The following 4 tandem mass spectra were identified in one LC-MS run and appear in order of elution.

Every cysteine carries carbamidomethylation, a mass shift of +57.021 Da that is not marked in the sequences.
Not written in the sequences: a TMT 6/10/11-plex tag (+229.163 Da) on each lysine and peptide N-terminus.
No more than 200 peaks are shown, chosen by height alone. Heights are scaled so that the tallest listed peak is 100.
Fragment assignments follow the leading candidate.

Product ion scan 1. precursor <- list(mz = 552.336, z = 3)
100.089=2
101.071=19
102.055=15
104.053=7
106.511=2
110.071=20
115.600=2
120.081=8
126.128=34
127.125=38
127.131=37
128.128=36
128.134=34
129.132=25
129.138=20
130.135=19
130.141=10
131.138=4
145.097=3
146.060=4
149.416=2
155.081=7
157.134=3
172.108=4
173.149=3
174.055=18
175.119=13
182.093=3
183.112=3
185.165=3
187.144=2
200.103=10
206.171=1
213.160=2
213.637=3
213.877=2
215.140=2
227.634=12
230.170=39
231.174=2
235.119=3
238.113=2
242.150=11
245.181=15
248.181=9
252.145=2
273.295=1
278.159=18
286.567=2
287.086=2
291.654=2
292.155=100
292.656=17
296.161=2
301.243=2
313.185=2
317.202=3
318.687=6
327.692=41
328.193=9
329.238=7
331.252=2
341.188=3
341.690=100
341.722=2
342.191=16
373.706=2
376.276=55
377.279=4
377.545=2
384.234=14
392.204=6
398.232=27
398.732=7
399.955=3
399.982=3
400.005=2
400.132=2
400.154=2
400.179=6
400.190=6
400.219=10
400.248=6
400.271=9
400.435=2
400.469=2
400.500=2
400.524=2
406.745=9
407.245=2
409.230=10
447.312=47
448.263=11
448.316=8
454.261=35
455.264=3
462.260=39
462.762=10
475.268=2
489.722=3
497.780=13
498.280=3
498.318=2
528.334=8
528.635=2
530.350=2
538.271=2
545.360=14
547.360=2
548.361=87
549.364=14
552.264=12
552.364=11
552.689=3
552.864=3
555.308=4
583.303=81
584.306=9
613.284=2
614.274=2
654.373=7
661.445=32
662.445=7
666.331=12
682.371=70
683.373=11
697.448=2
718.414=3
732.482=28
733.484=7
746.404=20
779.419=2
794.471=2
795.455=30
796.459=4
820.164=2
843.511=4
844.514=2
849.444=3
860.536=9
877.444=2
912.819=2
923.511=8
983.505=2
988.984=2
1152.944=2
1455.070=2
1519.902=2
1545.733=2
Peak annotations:
376.276 → y1
447.312 → y2
548.361 → y3
661.445 → y4
732.482 → y5
860.536 → y6
317.202 → b1
454.261 → b2
227.634 → b2 2+
583.303 → b3
292.155 → b3 2+
682.371 → b4
341.690 → b4 2+
795.455 → b5
398.232 → b5 2+
923.511 → b6
462.260 → b6 2+
497.780 → b7 2+
530.350 → y3-H2O
843.511 → y6-NH3
528.334 → y8-NH3 2+
555.308 → a3
654.373 → a4
172.108 → internal QA-CO
185.165 → internal VI-CO
187.144 → internal LT-CO
200.103 → internal QA
213.160 → internal VI
215.140 → internal LT
242.150 → internal IQ
313.185 → internal IQA
101.071 → immonium Q
102.055 → immonium E
110.071 → immonium H
230.170 → intact tag
126.128 → tag reporter
127.125 → tag reporter
127.131 → tag reporter
128.128 → tag reporter
128.134 → tag reporter
129.132 → tag reporter
129.138 → tag reporter
130.135 → tag reporter
130.141 → tag reporter
131.138 → tag reporter
231.174 → intact tag M+1
292.656 → b3 2+ M+1
342.191 → b4 2+ M+1
377.279 → y1 M+1
398.732 → b5 2+ M+1
448.316 → y2 M+1
455.264 → b2 M+1
462.762 → b6 2+ M+1
498.280 → b7 2+ M+1
549.364 → y3 M+1
584.306 → b3 M+1
662.445 → y4 M+1
683.373 → b4 M+1
733.484 → y5 M+1
796.459 → b5 M+1
844.514 → y6-NH3 M+1
ID: SHEVIQALTAK [99%]
Explained intensity: 74% | Order not shown by the fragments: none

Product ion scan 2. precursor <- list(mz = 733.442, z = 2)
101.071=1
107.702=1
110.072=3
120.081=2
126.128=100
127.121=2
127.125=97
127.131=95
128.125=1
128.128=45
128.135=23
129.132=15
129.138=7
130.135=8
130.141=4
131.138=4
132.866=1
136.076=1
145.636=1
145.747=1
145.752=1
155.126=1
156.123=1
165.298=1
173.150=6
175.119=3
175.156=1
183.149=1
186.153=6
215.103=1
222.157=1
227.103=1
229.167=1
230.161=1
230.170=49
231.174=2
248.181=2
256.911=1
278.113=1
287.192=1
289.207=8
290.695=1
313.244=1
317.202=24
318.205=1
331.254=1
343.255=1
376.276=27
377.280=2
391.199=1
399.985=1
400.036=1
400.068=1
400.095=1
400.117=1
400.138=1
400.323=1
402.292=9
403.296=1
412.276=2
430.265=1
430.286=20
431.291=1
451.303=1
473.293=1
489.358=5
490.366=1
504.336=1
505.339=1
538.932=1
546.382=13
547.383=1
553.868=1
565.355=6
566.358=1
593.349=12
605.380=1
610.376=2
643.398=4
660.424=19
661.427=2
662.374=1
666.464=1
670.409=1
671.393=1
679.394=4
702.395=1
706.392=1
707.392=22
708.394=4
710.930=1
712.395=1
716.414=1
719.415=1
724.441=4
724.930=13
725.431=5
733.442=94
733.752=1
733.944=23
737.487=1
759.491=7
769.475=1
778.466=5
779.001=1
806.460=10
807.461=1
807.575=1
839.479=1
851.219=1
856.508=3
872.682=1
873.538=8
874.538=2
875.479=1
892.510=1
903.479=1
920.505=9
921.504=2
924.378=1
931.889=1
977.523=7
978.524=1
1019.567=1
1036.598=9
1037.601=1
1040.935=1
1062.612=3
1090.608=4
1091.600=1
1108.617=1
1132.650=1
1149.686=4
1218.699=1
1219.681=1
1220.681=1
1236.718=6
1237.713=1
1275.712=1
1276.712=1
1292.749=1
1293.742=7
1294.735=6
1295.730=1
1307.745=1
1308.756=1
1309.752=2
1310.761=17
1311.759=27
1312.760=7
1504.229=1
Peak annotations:
376.276 → y1
489.358 → y2
546.382 → y3
660.424 → y4
759.491 → y5
873.538 → y6
1036.598 → y7
1149.686 → y8
317.202 → b1
430.286 → b2
593.349 → b3
707.392 → b4
806.460 → b5
920.505 → b6
977.523 → b7
1090.608 → b8
643.398 → y4-NH3
856.508 → y6-NH3
1019.567 → y7-NH3
1132.650 → y8-NH3
412.276 → b2-H2O
903.479 → b6-NH3
289.207 → a1
402.292 → a2
565.355 → a3
679.394 → a4
778.466 → a5
892.510 → a6
1062.612 → a8
724.441 → precursor-H2O 2+
724.930 → precursor-NH3 2+
733.442 → precursor 2+
278.113 → internal YN
391.199 → internal LYN
136.076 → immonium Y
230.170 → intact tag
126.128 → tag reporter
127.121 → tag reporter
127.125 → tag reporter
127.131 → tag reporter
128.125 → tag reporter
128.128 → tag reporter
128.135 → tag reporter
129.132 → tag reporter
129.138 → tag reporter
130.135 → tag reporter
130.141 → tag reporter
131.138 → tag reporter
231.174 → intact tag M+1
318.205 → b1 M+1
377.280 → y1 M+1
403.296 → a2 M+1
431.291 → b2 M+1
490.366 → y2 M+1
547.383 → y3 M+1
566.358 → a3 M+1
661.427 → y4 M+1
708.394 → b4 M+1
725.431 → precursor-NH3 2+ M+1
733.944 → precursor 2+ M+1
807.461 → b5 M+1
874.538 → y6 M+1
921.504 → b6 M+1
978.524 → b7 M+1
1037.601 → y7 M+1
ID: SLYNVNGLK [99%]
Explained intensity: 85% | Order not shown by the fragments: none

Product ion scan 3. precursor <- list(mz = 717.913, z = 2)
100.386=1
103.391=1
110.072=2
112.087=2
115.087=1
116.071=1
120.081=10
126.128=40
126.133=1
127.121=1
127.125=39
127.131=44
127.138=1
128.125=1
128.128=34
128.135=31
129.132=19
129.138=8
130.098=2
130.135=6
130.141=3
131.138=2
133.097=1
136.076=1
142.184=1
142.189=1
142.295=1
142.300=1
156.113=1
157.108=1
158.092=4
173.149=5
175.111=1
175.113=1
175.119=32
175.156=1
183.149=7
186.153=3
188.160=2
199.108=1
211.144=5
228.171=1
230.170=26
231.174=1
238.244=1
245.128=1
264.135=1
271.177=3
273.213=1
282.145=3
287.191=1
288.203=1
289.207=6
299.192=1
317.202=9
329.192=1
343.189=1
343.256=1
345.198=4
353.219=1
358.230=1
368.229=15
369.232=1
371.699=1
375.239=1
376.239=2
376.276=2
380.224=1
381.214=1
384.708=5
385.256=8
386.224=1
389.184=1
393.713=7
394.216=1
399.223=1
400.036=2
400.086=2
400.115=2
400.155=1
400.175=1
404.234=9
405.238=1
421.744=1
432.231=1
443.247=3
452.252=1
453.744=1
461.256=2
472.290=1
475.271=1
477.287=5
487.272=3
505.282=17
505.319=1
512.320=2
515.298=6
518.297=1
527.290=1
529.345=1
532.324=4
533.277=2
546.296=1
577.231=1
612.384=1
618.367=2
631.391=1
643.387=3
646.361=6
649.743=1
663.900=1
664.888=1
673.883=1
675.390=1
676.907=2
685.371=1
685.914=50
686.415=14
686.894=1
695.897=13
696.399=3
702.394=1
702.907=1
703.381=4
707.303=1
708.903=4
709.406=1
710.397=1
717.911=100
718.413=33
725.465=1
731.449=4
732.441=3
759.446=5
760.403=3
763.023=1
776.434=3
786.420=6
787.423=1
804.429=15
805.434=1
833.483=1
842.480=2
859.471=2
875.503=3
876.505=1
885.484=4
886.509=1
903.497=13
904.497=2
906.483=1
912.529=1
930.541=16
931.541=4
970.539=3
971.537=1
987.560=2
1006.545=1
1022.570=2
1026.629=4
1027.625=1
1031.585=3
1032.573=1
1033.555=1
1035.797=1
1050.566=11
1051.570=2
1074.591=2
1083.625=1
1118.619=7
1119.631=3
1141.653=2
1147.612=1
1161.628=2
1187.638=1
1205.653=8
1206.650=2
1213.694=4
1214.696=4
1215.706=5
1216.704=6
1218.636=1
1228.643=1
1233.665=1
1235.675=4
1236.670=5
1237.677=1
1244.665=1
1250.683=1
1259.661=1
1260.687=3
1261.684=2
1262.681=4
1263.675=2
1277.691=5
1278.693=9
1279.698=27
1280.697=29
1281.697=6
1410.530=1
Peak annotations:
175.119 → y1
288.203 → y2
385.256 → y3
532.324 → y4
631.391 → y5
732.441 → y6
833.483 → y7
930.541 → y8
1031.585 → y9
1118.619 → y10
317.202 → b1
404.234 → b2
505.282 → b3
703.381 → b5
804.429 → b6
903.497 → b7
1050.566 → b8
1147.612 → b9
157.108 → y1-H2O
158.092 → y1-NH3
271.177 → y2-NH3
368.229 → y3-NH3
515.298 → y4-NH3
912.529 → y8-H2O
386.224 → b2-H2O
487.272 → b3-H2O
685.371 → b5-H2O
786.420 → b6-H2O
885.484 → b7-H2O
289.207 → a1
376.239 → a2
477.287 → a3
675.390 → a5
776.434 → a6
875.503 → a7
1022.570 → a8
1119.631 → a9
708.903 → precursor-H2O 2+
717.911 → precursor 2+
183.149 → internal PI-CO
199.108 → internal TP
211.144 → internal PI
245.128 → internal FP
399.223 → internal PTTV
112.087 → immonium R-NH3
120.081 → immonium F
230.170 → intact tag
126.128 → tag reporter
126.133 → tag reporter
127.121 → tag reporter
127.125 → tag reporter
127.131 → tag reporter
127.138 → tag reporter
128.125 → tag reporter
128.128 → tag reporter
128.135 → tag reporter
129.132 → tag reporter
129.138 → tag reporter
130.135 → tag reporter
130.141 → tag reporter
131.138 → tag reporter
231.174 → intact tag M+1
369.232 → y3-NH3 M+1
405.238 → b2 M+1
709.406 → precursor-H2O 2+ M+1
718.413 → precursor 2+ M+1
787.423 → b6-H2O M+1
805.434 → b6 M+1
876.505 → a7 M+1
904.497 → b7 M+1
931.541 → y8 M+1
1051.570 → b8 M+1
ID: SSTPTTVFPIR [99%]
Explained intensity: 65% | Order not shown by the fragments: none

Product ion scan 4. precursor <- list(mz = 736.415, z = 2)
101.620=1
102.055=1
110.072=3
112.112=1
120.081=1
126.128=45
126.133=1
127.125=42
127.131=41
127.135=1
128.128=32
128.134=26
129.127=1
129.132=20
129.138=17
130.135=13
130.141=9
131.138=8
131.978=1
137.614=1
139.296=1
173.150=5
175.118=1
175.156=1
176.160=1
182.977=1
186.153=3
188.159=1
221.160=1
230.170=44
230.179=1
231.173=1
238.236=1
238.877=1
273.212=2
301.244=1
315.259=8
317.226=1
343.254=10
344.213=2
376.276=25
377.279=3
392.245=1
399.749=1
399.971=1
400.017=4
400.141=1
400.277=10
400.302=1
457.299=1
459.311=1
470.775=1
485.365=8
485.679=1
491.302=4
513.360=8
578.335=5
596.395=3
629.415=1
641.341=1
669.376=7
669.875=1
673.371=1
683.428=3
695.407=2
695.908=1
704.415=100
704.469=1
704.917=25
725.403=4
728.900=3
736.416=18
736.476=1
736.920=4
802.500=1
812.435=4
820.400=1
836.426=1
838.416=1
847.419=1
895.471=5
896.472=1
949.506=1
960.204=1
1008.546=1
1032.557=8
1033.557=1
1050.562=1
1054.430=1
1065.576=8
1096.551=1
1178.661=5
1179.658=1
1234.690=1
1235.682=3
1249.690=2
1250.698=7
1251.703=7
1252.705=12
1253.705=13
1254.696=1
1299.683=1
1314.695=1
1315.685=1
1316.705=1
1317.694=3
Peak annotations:
376.276 → y1
491.302 → y2
578.335 → y3
725.403 → y4
812.435 → y5
343.254 → b1
400.277 → b2
513.360 → b3
1096.551 → b8
895.471 → y6-CH4SO
1065.576 → y8-CH4SO
596.395 → b4-CH4SO
683.428 → b5-CH4SO
1032.557 → b8-CH4SO
315.259 → a1
485.365 → a3
704.415 → precursor-CH4SO 2+
736.416 → precursor 2+
120.081 → immonium F
230.170 → intact tag
126.128 → tag reporter
126.133 → tag reporter
127.125 → tag reporter
127.131 → tag reporter
127.135 → tag reporter
128.128 → tag reporter
128.134 → tag reporter
129.127 → tag reporter
129.132 → tag reporter
129.138 → tag reporter
130.135 → tag reporter
130.141 → tag reporter
131.138 → tag reporter
231.173 → intact tag M+1
377.279 → y1 M+1
704.917 → precursor-CH4SO 2+ M+1
736.920 → precursor 2+ M+1
896.472 → y6-CH4SO M+1
1033.557 → b8-CH4SO M+1
ID: LGLM[+15.9949]SFSDK [99%]
Explained intensity: 82% | Order not shown by the fragments: none

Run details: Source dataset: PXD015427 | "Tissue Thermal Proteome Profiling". The sample was obtained from Rattus norvegicus. Digestion: trypsin. Acquisition details: instrument Q Exactive, fragmentation HCD.